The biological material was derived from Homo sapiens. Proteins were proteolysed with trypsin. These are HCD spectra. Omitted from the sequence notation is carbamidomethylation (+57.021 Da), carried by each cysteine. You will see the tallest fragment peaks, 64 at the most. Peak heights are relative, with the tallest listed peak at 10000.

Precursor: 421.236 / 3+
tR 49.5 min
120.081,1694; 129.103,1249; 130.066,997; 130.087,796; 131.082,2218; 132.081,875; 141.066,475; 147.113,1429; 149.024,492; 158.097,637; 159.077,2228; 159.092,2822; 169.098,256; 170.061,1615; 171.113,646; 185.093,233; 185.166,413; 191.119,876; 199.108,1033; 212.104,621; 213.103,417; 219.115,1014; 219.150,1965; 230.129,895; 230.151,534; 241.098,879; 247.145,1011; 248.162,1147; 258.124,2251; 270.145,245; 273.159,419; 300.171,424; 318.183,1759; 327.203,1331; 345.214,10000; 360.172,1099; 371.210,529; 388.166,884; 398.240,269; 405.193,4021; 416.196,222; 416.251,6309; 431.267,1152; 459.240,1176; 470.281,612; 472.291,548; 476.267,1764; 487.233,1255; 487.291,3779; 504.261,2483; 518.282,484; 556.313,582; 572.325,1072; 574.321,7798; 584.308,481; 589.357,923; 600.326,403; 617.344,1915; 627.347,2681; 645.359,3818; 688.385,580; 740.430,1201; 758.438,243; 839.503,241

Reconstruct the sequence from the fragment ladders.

Charge 3+ and m/z 421.236 put the neutral mass of the precursor at 1260.686 Da.

y series, C-terminal end first, starting from the mass of water plus a proton (19.018):
y1 147.113: +128.095 = K
y2 248.162: +101.049 = T
y3 345.214: +97.052 = P
y4 416.251: +71.037 = A
y5 487.291: +71.040 = A
y6 574.321: +87.030 = S
y7 645.359: +71.038 = A
y8 758.438: +113.079 = L/I
Taking the last y ion from MH+ leaves 503.26 = a gap of unknown composition

b ions, from the N-terminus, starting at a proton (1.007):
b2 258.124: +257.117 = possibly A + W, or E + Q
b3 405.193: +147.069 = F
b4 504.261: +99.068 = V
b5 617.344: +113.083 = L/I
b6 688.385: +71.041 = A

Combined: {257.117}FVLASAAPTK. These steps give only the mass of each gap. L = Leu or Ile.

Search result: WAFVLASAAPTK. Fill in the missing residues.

The gap of 257.117 is WA, calculated 257.116.
Whole peptide: calculated 1260.687 Da, measured 1260.686.

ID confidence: 0.99
Labelled peaks: {"y1+ +K": 147.11, "y2+ +T": 248.16, "y3+ +P": 345.21, "y4+ +A": 416.25, "y5+ +A": 487.29, "y6+ +S": 574.32, "y7+ +A": 645.36, "y8+ +L": 758.44, "b2+ +WA": 258.12, "b3+ +F": 405.19, "b4+ +V": 504.26, "b5+ +L": 617.34, "b6+ +A": 688.39, "y1-H2O+": 129.10, "y1-NH3+": 130.09, "y2-H2O+": 230.15, "y3-H2O+": 327.20, "y4-H2O+": 398.24, "y6-H2O+": 556.31, "y7-H2O+": 627.35, "y8-H2O+": 740.43, "y8-NH3++": 371.21, "y9-H2O+": 839.50, "a2+": 230.13, "a4+": 476.27, "internal AS-CO": 131.08, "internal AS-H2O": 141.07, "internal AS": 159.08, "internal AP": 169.10, "internal PT-CO": 171.11, "internal AF-CO": 191.12, "internal PT": 199.11, "internal AF": 219.12, "internal FV-CO": 219.15, "internal FV": 247.15, "internal APT": 270.15, "internal AFV": 318.18, "internal AFVL": 431.27, "imm F": 120.08, "imm W": 159.09}